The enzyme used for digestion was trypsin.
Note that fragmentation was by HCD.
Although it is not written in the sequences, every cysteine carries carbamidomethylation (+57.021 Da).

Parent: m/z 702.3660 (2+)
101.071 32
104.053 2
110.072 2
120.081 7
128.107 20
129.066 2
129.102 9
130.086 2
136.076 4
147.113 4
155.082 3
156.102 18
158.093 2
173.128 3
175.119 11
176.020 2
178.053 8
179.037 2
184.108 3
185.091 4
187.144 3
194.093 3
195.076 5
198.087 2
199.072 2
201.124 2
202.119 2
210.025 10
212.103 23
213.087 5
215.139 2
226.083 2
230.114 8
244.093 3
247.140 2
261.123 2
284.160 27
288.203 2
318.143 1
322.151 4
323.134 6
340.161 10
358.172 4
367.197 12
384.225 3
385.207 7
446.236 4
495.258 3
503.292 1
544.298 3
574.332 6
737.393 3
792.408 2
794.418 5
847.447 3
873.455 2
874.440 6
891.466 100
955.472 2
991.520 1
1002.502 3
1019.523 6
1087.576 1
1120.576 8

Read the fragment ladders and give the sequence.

The 2+ precursor ion, m/z 702.3660, has neutral mass 1402.717 Da.

The y ions, taken from the C-terminus, build up from water plus a proton (19.018):
y1 175.119: +156.101 = R
y2 288.203: +113.084 = L/I
y4 503.292: +215.089 = a gap that fits N + T, or Q + S (order open)
y5 574.332: +71.040 = A
y6 737.393: +163.061 = Y
y7 794.418: +57.025 = G
y8 891.466: +97.048 = P
y9 1019.523: +128.057 = Q
y10 1120.576: +101.053 = T
Intact peptide (MH+) less the final y ion: 283.15 = a gap that fits P + W (order open)

b-ion series, N-terminus onward, starting at 1.007 (a proton):
b1 156.102: +155.095 = L/I with the terminal +42.01
b2 284.160: +128.058 = Q
b3 385.207: +101.047 = T

The steps fix [+42.0106]-LQTQPGYA{215.089}LR, where a mass stands for residues that they leave open. L is written for L/I.

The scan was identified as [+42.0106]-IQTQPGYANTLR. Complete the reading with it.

NT weighs 215.091, for the gap of 215.089.
Total: 1402.720 Da calculated, 1402.717 Da from the precursor.

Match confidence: secure
Peak assignments: y1 175.119, y2 288.203, y4 503.292, y5 574.332, y6 737.393, y7 794.418, y8 891.466, y8++ 446.236, y9 1019.523, y10 1120.576, b1 156.102, b2 284.160, b3 385.207, y1-NH3 158.093, y8-H2O 873.455, y8-NH3 874.440, y9-NH3 1002.502, b3-H2O 367.197, b4-H2O 495.258, a1 128.107, int PG 155.082, int TL-CO 187.144, int QT-CO 202.119, int QT-H2O 212.103, int TL 215.139, int QT 230.114, int PGY 318.143, int QTQ-H2O 340.161, int QTQ 358.172, Imm-Q 101.071, Imm-Y 136.076